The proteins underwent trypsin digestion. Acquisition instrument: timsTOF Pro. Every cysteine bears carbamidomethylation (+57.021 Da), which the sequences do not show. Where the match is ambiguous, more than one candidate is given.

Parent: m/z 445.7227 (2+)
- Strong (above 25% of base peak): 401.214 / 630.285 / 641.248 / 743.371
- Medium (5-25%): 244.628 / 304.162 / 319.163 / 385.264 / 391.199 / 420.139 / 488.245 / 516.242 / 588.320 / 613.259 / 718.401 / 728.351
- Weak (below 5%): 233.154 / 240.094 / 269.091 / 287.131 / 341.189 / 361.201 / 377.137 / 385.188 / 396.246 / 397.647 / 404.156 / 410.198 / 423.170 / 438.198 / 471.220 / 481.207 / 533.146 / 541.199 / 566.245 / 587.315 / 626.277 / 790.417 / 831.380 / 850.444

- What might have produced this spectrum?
  FINDPER (0.99)

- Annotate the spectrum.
    304.162 y2
  401.214 y3
  516.242 y4
  613.259 y5-NH3
  630.285 y5
  743.371 y6
Probable co-eluting peptide: HIQKEDVPSER/3 at m/z 446.57, with y4 488.245, y5 587.315, y7 831.380, b7 850.444